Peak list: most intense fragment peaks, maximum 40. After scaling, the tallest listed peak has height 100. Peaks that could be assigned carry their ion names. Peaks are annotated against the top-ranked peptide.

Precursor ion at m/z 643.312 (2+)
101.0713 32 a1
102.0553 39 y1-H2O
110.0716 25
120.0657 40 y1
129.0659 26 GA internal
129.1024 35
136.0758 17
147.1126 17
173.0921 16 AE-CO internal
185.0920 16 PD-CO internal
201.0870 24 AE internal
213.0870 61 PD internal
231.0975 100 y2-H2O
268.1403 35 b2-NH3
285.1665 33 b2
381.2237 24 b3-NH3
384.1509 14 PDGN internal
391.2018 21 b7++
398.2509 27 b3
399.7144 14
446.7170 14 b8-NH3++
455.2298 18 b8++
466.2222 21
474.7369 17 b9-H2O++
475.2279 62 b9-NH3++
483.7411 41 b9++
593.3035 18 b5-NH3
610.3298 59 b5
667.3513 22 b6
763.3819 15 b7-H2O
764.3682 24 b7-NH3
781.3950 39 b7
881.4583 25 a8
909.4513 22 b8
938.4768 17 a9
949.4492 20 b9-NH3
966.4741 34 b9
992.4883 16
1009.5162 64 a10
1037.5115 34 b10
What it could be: {"QRLPDGNQGAET": "99%"}
Calculated monoisotopic mass: 1284.6058 Da
Bonds covered: 9 of 11
Protein match: Isoform 3 of Pyridoxal-dependent decarboxylase domain-containing protein 1 (Pdxdc1, Q99K01-3)
Location: 699-710
Organism: Mus musculus
Neutral mass: 1284.609 Da

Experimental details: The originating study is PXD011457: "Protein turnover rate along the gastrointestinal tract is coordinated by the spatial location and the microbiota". Sampled organism(s): Mus musculus. Experimental condition: fraction: SAX fraction pH 11. For digestion, trypsin was used. Fragmentation = HCD.